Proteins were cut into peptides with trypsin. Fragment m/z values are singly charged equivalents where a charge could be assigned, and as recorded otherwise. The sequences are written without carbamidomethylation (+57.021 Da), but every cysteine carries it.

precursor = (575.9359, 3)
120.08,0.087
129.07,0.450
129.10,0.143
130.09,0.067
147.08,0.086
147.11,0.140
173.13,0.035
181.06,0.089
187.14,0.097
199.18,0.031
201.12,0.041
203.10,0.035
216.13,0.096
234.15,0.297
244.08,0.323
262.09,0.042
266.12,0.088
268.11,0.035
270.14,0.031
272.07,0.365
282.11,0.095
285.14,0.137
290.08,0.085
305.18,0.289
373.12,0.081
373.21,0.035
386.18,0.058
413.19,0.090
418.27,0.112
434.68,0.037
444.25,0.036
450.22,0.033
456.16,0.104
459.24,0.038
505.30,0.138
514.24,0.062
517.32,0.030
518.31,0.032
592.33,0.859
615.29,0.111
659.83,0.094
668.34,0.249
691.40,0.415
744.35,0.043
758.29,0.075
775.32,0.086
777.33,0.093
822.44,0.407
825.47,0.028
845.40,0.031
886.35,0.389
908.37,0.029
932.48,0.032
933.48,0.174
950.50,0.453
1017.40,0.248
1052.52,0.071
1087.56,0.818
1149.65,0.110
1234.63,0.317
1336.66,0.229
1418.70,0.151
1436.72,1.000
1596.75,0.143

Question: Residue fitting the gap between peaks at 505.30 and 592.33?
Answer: Observed 87.03, residue mass 87.03, matched to serine (S).

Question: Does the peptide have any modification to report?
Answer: Negative.

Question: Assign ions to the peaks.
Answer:
- y1 +K, 147.11
- y2 +S, 234.15
- y3 +A, 305.18
- y4 +L, 418.27
- y5 +S, 505.30
- y6 +S, 592.33
- y7 +V, 691.40
- y8 +M, 822.44
- y9 +Q, 950.50
- y10 +H, 1087.56
- y11 +F, 1234.63
- y12++ +T, 668.34
- y13 +T, 1436.72
- y14 +C, 1596.75
- b2 +EC, 290.08
- y1-H2O, 129.10
- y1-NH3, 130.09
- y2-H2O, 216.13
- y4-NH3++, 201.12
- y9-H2O, 932.48
- y9-NH3, 933.48
- y12-NH3++, 659.83
- y13-H2O, 1418.70
- b2-H2O, 272.07
- b3-H2O, 373.12
- b6-H2O, 758.29
- b7-H2O, 886.35
- b8-H2O, 1017.40
- a2, 262.09
- int(TT), 203.10
- int(HQ), 266.12
- int(FH), 285.14
- int(TFH), 386.18
- int(FHQ), 413.19
- imm(F), 120.08

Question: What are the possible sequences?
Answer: ECTTFHQMVSSLASK 0.99

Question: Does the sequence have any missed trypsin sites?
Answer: The peptide contains none.